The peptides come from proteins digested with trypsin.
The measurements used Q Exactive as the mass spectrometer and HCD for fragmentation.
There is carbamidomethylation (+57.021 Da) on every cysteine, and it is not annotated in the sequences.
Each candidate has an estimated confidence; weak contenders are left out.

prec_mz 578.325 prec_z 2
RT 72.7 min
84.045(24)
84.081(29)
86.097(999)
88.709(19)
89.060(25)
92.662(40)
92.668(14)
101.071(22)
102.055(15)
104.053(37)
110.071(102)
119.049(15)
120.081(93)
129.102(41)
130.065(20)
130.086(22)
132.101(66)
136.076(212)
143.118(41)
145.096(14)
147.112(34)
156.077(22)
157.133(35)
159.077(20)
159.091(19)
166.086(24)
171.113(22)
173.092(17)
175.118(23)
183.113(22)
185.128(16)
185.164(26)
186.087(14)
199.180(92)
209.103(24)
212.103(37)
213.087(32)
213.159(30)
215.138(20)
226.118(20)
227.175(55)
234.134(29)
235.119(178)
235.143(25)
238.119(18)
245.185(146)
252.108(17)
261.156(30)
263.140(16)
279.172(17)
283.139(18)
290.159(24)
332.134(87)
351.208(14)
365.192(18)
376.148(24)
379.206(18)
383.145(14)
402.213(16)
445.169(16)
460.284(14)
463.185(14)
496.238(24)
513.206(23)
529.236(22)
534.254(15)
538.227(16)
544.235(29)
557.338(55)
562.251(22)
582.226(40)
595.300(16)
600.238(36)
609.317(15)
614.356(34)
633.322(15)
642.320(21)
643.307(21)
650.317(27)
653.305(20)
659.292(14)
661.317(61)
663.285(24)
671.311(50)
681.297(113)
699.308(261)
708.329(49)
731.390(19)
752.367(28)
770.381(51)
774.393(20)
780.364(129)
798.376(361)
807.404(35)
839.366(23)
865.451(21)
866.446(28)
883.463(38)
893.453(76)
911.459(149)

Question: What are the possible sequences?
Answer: HPDYSVVLLL
Reliability: 99%

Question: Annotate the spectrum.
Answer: 132.10: y1, 245.19: y2, 235.12: b2, 513.21: b4, 600.24: b5, 699.31: b6, 798.38: b7, 911.46: b8, 227.18: y2-H2O, 332.13: b3-H2O, 582.23: b5-H2O, 681.30: b6-H2O, 780.36: b7-H2O, 893.45: b8-H2O, 671.31: a6, 770.38: a7, 883.46: a8, 185.16: int VL-CO, 213.09: int PD, 213.16: int VL, 376.15: int PDY, 562.25: int PDYSV, 661.32: int PDYSVV, 86.10: imm(L/I), 110.07: imm(H), 136.08: imm(Y)

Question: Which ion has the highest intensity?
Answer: The peak at m/z 86.097 is assigned to imm(L/I), which represents the immonium ion of leucine or isoleucine.

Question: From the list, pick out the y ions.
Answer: y1 and y2.